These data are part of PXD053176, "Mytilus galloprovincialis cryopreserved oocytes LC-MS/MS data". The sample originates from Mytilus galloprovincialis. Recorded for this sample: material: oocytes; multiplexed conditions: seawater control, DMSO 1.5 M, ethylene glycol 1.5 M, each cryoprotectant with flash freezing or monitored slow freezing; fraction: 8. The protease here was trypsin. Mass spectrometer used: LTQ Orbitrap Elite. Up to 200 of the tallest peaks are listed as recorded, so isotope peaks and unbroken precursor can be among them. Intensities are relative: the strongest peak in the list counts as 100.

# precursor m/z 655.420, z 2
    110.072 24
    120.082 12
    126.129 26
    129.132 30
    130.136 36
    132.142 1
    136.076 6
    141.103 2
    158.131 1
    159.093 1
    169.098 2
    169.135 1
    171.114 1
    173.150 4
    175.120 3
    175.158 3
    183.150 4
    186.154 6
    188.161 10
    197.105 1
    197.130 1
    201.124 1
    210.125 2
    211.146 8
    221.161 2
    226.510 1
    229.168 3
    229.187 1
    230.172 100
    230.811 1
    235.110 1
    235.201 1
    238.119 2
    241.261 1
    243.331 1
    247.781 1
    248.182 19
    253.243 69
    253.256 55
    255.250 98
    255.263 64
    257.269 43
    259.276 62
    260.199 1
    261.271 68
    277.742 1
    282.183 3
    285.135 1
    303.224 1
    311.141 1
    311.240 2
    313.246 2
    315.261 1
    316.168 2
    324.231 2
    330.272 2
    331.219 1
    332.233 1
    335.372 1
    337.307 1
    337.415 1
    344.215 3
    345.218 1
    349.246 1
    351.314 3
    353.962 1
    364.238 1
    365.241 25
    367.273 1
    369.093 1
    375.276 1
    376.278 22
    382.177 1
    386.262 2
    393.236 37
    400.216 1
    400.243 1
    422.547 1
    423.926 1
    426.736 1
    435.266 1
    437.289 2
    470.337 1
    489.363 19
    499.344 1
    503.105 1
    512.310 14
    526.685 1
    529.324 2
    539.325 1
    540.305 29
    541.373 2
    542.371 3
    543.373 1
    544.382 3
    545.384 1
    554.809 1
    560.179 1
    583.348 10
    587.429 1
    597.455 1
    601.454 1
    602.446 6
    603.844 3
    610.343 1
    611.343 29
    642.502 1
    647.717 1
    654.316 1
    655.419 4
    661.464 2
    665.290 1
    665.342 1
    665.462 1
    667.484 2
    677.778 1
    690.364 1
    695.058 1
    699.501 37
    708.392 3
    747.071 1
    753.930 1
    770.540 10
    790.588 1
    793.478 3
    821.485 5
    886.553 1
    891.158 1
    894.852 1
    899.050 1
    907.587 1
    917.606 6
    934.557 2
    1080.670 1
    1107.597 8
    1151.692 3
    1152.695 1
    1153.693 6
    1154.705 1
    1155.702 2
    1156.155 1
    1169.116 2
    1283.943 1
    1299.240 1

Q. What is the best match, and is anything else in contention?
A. {"[+229.1629]-YFAPLLK[+229.1629]": "confident"}

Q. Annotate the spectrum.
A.
mz,ion
376.278,y1+
489.363,y2+
602.446,y3+
699.501,y4+
770.540,y5+
917.606,y6+
393.236,b1+
540.305,b2+
611.343,b3+
708.392,b4+
821.485,b5+
934.557,b6+
365.241,a1+
512.310,a2+
583.348,a3+
655.419,parent++
282.183,APL internal
316.168,FAP internal
324.231,PLL internal
120.082,immonium F
136.076,immonium Y
230.172,cleaved tag
126.129,reporter ion
129.132,reporter ion
130.136,reporter ion

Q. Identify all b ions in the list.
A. b1, b2, b3, b4, b5 and b6.

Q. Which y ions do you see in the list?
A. y1, y2, y3, y4, y5 and y6.